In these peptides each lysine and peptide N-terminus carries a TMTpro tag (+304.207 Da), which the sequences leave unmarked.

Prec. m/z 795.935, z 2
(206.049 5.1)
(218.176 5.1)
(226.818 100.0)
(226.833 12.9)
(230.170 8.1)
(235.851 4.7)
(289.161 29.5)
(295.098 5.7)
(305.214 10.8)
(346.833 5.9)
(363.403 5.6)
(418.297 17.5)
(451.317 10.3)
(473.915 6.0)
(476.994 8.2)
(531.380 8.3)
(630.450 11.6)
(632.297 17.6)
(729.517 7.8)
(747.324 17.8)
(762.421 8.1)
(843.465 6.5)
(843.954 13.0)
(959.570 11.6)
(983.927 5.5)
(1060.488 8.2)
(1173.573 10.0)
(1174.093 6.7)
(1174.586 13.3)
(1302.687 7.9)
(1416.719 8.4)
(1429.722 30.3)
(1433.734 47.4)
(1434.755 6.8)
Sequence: ILVVDDVEDNR
Match confidence: secure, 99%
Bond coverage: 7 of 10
Precursor neutral mass: 1589.855 Da
Peak labels:
289.161	y2
305.214	intact tag
418.297	b1
531.380	b2
630.450	b3
632.297	y5
729.517	b4
747.324	y6
959.570	b6
1060.488	y9
1173.573	y10
1174.586	y10 M+1

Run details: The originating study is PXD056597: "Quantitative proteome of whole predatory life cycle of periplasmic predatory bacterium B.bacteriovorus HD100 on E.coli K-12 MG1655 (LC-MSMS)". Sample from Bdellovibrio bacteriovorus HD100. The sample: strain: HD100 and K-12 MG1655; material: cell pellet; genotype: wild type; medium: Ca/HEPES buffer. The digestion used trypsin. The instrument in this experiment was Orbitrap Fusion Lumos.